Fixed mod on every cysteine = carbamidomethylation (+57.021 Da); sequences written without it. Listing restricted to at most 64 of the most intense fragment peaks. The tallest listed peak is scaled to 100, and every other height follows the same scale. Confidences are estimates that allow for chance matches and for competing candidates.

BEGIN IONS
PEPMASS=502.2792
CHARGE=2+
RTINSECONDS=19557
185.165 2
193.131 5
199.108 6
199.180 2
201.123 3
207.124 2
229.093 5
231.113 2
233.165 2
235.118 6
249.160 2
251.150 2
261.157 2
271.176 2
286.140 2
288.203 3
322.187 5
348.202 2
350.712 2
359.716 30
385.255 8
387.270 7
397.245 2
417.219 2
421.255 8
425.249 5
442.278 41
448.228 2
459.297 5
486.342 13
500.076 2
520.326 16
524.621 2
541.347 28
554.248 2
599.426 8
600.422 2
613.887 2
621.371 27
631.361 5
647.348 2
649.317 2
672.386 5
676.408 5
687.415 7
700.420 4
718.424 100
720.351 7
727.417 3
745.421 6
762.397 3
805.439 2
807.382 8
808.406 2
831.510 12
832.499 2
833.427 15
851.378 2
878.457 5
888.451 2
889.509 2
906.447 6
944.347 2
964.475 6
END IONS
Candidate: [Carbamyl]-ELPTVVFR
Match confidence: firm, 99%
Modified residues: carbamylation on the N-terminus
Precursor neutral mass: 1002.544 Da
Residues whose order the peaks leave open: F7-R8
Peak assignments: 322.187 (y2) | 421.255 (y3) | 520.326 (y4) | 621.371 (y5) | 718.424 (y6) | 359.716 (y6^2) | 831.510 (y7) | 286.140 (b2) | 700.420 (y6-H2O) | 350.712 (y6-H2O^2) | 199.108 (internal PT) | 201.123 (internal TV) | 397.245 (internal PTVV)

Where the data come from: The sample under study is from Homo sapiens. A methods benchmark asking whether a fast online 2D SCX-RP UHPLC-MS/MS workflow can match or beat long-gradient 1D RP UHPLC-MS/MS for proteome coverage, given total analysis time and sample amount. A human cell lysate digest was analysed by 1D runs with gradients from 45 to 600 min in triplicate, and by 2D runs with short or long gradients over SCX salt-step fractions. Sample conditions: material: cell lysate tryptic digest; method: 1D RP UHPLC-MS/MS, 600 min gradient. Proteins were digested with trypsin. Fragmented by HCD.